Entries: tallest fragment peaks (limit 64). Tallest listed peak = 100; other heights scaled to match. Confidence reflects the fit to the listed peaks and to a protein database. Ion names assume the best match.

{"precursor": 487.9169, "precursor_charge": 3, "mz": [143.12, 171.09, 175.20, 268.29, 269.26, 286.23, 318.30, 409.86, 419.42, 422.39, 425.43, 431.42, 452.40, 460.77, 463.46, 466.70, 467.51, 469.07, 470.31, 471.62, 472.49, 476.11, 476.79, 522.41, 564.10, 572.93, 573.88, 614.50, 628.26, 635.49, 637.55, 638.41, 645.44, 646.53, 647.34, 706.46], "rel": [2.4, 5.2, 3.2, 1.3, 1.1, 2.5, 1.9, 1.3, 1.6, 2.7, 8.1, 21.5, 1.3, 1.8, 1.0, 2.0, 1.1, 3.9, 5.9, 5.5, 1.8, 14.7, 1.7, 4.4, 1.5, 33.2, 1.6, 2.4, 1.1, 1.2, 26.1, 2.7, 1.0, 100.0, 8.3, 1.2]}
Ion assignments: 143.12 (a2), 171.09 (b2), 422.39 (y8 2+), 425.43 (y12-H2O 3+), 431.42 (y12 3+), 469.07 (y13 3+), 522.41 (y10 2+), 572.93 (y11 2+), 637.55 (y12-H2O 2+), 646.53 (y12 2+)
Suggested sequence: GLM(+15.99)TTVHASTATQK (very strong)
Formula: C60H104N18O22S
Theoretical neutral mass: 1460.7293 Da
Precursor mass error: -0.3 ppm
Neutral mass: 1460.729 Da
Order not fixed by the main ion series: T5-V6, H7-K14

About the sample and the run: Species in the dataset: Bathymodiolus thermophilus and Bathymodiolus azoricus. The sample: material: gill tissue. Protein cleavage by trypsin. Fragments were measured at unit resolution, so match them within 0.5 m/z.